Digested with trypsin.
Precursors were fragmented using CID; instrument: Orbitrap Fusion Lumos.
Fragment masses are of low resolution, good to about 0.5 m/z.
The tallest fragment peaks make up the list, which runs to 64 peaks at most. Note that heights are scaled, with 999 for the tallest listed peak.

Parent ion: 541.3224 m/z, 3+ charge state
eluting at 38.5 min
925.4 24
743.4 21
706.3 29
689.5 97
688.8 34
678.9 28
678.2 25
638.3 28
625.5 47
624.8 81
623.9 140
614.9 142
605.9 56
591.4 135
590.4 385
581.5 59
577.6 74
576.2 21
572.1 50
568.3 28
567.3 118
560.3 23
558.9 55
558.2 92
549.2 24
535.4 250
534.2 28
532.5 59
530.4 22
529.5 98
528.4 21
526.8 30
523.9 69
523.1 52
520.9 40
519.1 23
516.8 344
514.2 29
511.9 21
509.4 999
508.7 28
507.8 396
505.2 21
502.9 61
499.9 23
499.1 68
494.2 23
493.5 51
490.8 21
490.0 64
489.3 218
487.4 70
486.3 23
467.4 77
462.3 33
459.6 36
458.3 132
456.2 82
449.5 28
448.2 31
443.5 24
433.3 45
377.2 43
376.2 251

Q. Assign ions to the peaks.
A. 376.2 y1, 489.3 y2, 590.4 y3, 689.5 y4, 576.2 b6, 516.8 b8²⁺, 567.3 b9²⁺, 623.9 b10²⁺, 458.3 b7-H2O²⁺, 507.8 b8-H2O²⁺, 614.9 b10-H2O²⁺, 558.2 b6-H2O or b9-H2O²⁺, 535.4 prec-H2O³⁺, 377.2 y1 iso1, 591.4 y3 iso1

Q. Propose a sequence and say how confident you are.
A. SGTQSDK[TMT6plex]VTLK[TMT6plex]
Estimated probability: 0.99

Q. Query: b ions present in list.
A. b6, b8, b9 and b10.